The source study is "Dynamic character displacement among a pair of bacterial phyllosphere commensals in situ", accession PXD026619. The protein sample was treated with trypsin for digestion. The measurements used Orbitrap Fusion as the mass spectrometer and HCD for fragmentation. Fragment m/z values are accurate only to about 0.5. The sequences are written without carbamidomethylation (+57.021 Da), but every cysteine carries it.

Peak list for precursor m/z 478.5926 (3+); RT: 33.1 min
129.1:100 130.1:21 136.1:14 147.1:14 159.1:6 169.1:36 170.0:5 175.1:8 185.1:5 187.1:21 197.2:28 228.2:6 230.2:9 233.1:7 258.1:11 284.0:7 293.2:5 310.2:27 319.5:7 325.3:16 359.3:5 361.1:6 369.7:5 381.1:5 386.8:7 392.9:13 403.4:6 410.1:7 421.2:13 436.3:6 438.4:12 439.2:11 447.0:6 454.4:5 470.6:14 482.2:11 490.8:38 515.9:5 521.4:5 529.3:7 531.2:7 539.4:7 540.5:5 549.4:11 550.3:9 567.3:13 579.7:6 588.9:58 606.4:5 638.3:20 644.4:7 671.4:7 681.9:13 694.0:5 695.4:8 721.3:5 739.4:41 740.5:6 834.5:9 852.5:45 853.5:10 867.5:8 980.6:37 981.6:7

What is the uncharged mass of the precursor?
First m/z − 1.00728, then × 3: 1432.756 Da.

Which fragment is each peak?
147.1 is y1 +K | 310.2 is y2 +Y | 439.2 is y3 +E | 567.3 is y4 +Q | 638.3 is y5 +A | 739.4 is y6 +T | 852.5 is y7 +L | 980.6 is y8 +K | 490.8 is y8 2+ | 588.9 is y10 2+ +PV | 392.9 is y10 3+ | 681.9 is y12 2+ +GE | 129.1 is b2 +AG | 258.1 is b3 +E | 695.4 is b7 | 867.5 is b9 +TA | 293.2 is y2-NH3 | 421.2 is y3-H2O | 436.3 is b5-H2O | 230.2 is a3 | 136.1 is immonium Y | 740.5 is y6 isotope | 853.5 is y7 isotope | 981.6 is y8 isotope

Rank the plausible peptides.
- AGEPVKLTAQEYK 0.99